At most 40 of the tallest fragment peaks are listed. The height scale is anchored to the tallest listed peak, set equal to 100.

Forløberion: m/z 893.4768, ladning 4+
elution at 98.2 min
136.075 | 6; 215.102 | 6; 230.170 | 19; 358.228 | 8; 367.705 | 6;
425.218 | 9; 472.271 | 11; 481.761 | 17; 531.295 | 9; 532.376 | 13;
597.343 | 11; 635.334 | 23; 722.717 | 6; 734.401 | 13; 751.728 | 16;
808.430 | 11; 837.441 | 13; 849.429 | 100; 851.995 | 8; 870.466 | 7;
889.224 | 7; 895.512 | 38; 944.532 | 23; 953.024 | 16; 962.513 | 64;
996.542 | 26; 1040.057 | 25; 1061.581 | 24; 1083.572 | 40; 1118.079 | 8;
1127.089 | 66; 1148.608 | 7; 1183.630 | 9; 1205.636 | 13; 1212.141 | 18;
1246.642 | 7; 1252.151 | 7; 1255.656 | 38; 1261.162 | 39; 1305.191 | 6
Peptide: [+229.1629]-QNYVDLVSGLSSSSDSSSQVK[+229.1629]PEADRK[+229.1629] (99%)
PTMs: a TMT 6/10/11-plex tag on the N-terminus, a TMT 6/10/11-plex tag on K21 and a TMT 6/10/11-plex tag on K27
Elemental formula: C143[13C]12H255N38[15N]3O54
Precursor mass error: -0.0 ppm
Matched intensity: 89%
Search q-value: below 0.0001
Source protein: Enoyl-CoA delta isomerase 2 (ECI2, A0ABI8A2R4)
Position in protein: 174-200
Protein's organism: Felis catus
Precursor neutral mass: 3569.878 Da
Stretches of unproven order: S17-K21, P22-D25, R26-K27
Ions assigned: [(532.376, "y2+"), (944.532, "y6+"), (851.995, "y11++"), (895.512, "y12++"), (597.343, "y12+++"), (953.024, "y13++"), (996.542, "y14++"), (1040.057, "y15++"), (1083.572, "y16++"), (722.717, "y16+++"), (1127.089, "y17++"), (751.728, "y17+++"), (1183.630, "y18++"), (1212.141, "y19++"), (808.430, "y19+++"), (1255.656, "y20++"), (837.441, "y20+++"), (1305.191, "y21++"), (870.466, "y21+++"), (358.228, "b1+"), (472.271, "b2+"), (635.334, "b3+"), (734.401, "b4+"), (849.429, "b5+"), (962.513, "b6+"), (1061.581, "b7+"), (1148.608, "b8+"), (1205.636, "b9+"), (1118.079, "y17-H2O++"), (1246.642, "y20-H2O++"), (889.224, "prec-NH3++++"), (215.102, "VD internal"), (136.075, "imm Y"), (230.170, "cleaved tag")]

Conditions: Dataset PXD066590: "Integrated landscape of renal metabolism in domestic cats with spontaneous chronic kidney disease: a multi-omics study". Derived from Felis catus. Cleavage enzyme: trypsin. The mass spectrometer was Orbitrap Fusion Lumos.